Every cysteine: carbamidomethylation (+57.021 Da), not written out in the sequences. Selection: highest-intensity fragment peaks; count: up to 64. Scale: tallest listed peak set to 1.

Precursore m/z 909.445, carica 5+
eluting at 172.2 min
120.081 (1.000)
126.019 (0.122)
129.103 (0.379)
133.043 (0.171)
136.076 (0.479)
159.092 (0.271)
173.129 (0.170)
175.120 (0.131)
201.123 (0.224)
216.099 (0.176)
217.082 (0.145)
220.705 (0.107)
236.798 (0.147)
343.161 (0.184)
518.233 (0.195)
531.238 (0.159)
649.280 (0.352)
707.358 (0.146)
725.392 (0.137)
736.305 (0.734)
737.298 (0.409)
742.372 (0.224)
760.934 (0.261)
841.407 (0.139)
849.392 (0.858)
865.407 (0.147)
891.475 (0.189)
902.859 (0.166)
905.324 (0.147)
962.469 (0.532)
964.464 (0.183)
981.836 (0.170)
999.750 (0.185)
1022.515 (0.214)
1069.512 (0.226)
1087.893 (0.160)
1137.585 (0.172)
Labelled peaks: 175.12 (y1 +R); 518.23 (y4 +DNN); 649.28 (y5 +M); 736.31 (y6 +S); 849.39 (y7 +L); 962.47 (y8 +I); 343.16 (b3 +LDN); 841.41 (b7); 1069.51 (b9 +ID); 201.12 (a2); 216.10 (int(SQ)); 217.08 (int(SE)); 120.08 (imm F); 136.08 (imm Y)
Candidate sequences: {"LDNLQQEIDFLTALYQAELSQM(+15.99)QTQISETNVILSMDNNR": "60%", "none of these": "40%"}

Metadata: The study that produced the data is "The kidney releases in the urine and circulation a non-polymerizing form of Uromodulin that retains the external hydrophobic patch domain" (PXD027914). Sample: Homo sapiens. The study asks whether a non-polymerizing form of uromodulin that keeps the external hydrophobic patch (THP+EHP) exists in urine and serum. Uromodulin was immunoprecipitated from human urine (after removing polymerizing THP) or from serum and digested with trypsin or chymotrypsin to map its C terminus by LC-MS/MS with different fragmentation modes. Recorded for this sample: material: urine; method: Orbitrap Exploris 480, FAIMS 3 compensation voltages, 180 min gradient. The proteins had been digested by trypsin. Peptide fragmentation: HCD.